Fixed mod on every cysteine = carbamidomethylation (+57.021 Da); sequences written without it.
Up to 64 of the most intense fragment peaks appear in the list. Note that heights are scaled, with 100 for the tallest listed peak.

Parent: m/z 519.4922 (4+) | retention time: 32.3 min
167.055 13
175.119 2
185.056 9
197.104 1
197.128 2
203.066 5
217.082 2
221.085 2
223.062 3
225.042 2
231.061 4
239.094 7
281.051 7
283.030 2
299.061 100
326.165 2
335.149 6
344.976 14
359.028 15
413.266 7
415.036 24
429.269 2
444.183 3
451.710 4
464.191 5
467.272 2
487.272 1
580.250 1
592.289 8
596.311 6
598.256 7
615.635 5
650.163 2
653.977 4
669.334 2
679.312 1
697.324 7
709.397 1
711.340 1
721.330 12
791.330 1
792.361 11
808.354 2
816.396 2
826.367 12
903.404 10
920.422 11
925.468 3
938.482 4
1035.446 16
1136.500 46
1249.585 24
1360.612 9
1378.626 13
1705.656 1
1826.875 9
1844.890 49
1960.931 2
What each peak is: y_1+ 175.119 | a_2+ 203.066 | internal TD 217.082 | b_2+ 231.061 | y_2+ 335.149 | b_4+ 444.183 | y_7-H2O++ 451.710 | y_3+ 464.191 | b_6-H2O+ 580.250 | y_4+ 592.289 | b_6+ 598.256 | y_16+++ 615.635 | y_17+++ 653.977 | a_7+ 669.334 | b_7-H2O+ 679.312 | b_7+ 697.324 | y_5+ 721.330 | y_6+ 792.361 | b_8-H2O+ 808.354 | y_14++ 816.396 | b_8+ 826.367 | y_7-NH3+ 903.404 | y_7+ 920.422 | y_8+ 1035.446 | y_9+ 1136.500 | y_10+ 1249.585 | y_11-H2O+ 1360.612 | y_11+ 1378.626 | y_16-H2O+ 1826.875 | y_16+ 1844.890
Leading candidate: DDGRPGVEITDQAEKECR (near certain)
Modified residues: only the fixed ones
Chemical formula: C82H135N27O34S
Precursor error: +0.6 ppm
Explained intensity: 55%
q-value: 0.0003
From protein: Dihydropyrimidinase-related protein 1 (crmp1, A0A6P6JJL6)
Residues: 93-110
Measured neutral mass: 2073.940 Da

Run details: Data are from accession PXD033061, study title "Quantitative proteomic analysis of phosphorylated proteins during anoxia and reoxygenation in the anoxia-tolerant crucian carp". The sample was prepared from Carassius carassius. Sample details: material: brain; extract: phosphopeptides (TiO2 enrichment). The sample was digested using trypsin. Instrument: Q Exactive.